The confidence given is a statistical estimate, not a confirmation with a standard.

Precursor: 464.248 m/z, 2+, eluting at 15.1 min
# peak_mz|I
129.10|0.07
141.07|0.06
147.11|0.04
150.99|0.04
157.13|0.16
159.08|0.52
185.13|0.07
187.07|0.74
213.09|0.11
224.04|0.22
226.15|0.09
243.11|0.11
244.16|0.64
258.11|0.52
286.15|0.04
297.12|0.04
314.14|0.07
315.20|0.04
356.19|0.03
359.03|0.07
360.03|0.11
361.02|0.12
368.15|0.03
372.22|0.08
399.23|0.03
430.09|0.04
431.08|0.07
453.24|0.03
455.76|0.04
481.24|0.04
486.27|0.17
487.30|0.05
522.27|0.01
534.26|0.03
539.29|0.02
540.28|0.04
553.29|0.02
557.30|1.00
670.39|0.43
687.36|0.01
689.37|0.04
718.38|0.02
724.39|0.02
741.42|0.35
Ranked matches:
  DAAIANGAPK: near certain, 99%
Mods: none | Theoretical neutral mass: 926.4821 Da | Share of listed intensity explained: 80% | Cleavages seen: 8 of 9 | Taxon: Spironucleus salmonicida | Measured neutral mass: 926.481 Da
Matched peaks: 129.10 = y1-H2O | 147.11 = y1 | 157.13 = internal AI-CO | 159.08 = a2 | 185.13 = internal AI | 187.07 = b2 | 226.15 = y2-H2O | 243.11 = internal ANG | 244.16 = y2 | 258.11 = b3 | 314.14 = internal ANGA | 315.20 = y3 | 356.19 = internal IANG | 372.22 = y4 | 486.27 = y5 | 540.28 = y6-NH3 | 557.30 = y6 | 670.39 = y7 | 724.39 = y8-NH3 | 741.42 = y8

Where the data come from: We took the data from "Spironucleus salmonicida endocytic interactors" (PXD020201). The sample derives from Spironucleus salmonicida. The study looks at the endocytic system of Giardia lamblia and related metamonads, including clathrin heavy chain (CHC) and light chain across lineages. For Spironucleus salmonicida, HA-tagged CHC interactors were identified by native (non-cross-linked) co-immunoprecipitation, with co-IPs from non-transgenic wild-type parasites as controls. Proteins were cut into peptides with trypsin. Acquisition instrument: Orbitrap Fusion Lumos.